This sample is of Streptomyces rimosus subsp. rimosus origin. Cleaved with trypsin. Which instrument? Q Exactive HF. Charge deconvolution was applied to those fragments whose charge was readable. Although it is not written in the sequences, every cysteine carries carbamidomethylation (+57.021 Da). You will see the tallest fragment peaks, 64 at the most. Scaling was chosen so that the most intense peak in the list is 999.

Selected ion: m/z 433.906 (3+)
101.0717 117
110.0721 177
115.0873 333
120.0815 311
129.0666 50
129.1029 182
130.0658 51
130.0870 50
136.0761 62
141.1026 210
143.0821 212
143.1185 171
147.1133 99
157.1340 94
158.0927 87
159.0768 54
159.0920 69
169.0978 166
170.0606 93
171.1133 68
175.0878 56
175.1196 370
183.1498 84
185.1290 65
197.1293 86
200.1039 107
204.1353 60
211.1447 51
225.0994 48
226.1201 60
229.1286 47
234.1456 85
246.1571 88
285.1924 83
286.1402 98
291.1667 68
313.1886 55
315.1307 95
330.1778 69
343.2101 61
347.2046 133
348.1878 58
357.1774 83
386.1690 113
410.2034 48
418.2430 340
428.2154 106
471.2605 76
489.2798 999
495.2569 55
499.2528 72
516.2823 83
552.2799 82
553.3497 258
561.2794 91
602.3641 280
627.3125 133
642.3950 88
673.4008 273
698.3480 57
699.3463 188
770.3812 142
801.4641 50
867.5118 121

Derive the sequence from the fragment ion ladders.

The precursor appears at m/z 433.906 with charge 3+; its neutral mass is 1298.696 Da.

y-ion ladder, read starting at the C-terminus, from H2O plus a proton (19.018):
y1 175.1196: +156.1018 = R
y2 246.1571: +71.0375 = A
y3 347.2046: +101.0475 = T
y4 418.2430: +71.0384 = A
y5 489.2798: +71.0368 = A
y6 602.3641: +113.0843 = L/I
y7 673.4008: +71.0367 = A
y8 801.4641: +128.0633 = Q
Whole peptide (MH+) minus the last y ion: 498.24 = residues left unassigned

b ladder, starting at 1.007 for a proton, read from the N-terminus:
b2 143.0821: +142.0748 = tentatively A + A
b3 200.1039: +57.0218 = G
b4 313.1886: +113.0847 = L/I
b5 428.2154: +115.0268 = D
b6 499.2528: +71.0374 = A
b7 627.3125: +128.0597 = Q
b8 698.3480: +71.0355 = A

Combined: <142.0748>GLDAQALAATAR. These steps give only the mass of each gap. L stands for leucine or isoleucine, which have the same mass.

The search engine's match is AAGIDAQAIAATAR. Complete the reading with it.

- AA: calculated 142.074, observed 142.0748
Its calculated mass is 1298.694 Da, and the precursor gives 1298.696.

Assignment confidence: 99%
What each peak is:
ion	m/z
imm. Q	101.0717
a2+	115.0873
internal AG	129.0666
b2+	143.0821
internal GI-CO	143.1185
internal AI-CO	157.1340
y1-NH3+	158.0927
internal GI	171.1133
y1+	175.1196
internal AI	185.1290
b3+	200.1039
y2-NH3+	229.1286
y2+	246.1571
a4+	285.1924
internal GID	286.1402
b4+	313.1886
internal DAQ	315.1307
y3-NH3+	330.1778
y3+	347.2046
internal AGID	357.1774
internal DAQA	386.1690
b5-H2O+	410.2034
y4+	418.2430
b5+	428.2154
a6+	471.2605
y5+	489.2798
b6+	499.2528
y6+	602.3641
b7+	627.3125
y7+	673.4008
b8+	698.3480
y8+	801.4641